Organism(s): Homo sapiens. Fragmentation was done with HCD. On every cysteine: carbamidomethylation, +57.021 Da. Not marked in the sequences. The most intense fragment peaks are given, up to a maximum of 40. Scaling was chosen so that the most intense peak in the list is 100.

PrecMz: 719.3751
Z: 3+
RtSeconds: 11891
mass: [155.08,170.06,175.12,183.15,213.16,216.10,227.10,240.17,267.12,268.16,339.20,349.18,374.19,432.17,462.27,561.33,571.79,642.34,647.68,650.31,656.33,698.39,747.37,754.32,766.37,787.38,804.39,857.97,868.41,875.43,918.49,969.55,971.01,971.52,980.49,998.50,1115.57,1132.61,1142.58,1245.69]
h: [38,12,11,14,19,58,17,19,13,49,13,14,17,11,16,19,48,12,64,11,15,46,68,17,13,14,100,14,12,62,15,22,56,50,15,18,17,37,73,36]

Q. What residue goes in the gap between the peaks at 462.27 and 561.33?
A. Subtraction gives 99.06, which matches the residue mass of valine (V) (99.07).

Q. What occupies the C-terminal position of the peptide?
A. Arginine (R)

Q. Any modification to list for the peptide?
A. No modifications to list.

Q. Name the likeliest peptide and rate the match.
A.
1. SQPENQNLLYSALHVLSSR - very strong

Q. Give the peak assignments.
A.
m/z 175.12: y1
m/z 216.10: b2
m/z 349.18: y3
m/z 462.27: y4
m/z 561.33: y5
m/z 647.68: y17+++
m/z 698.39: y6
m/z 857.97: y15++
m/z 969.55: y9
m/z 971.01: y17++
m/z 1115.57: y10-NH3
m/z 1132.61: y10
m/z 1245.69: y11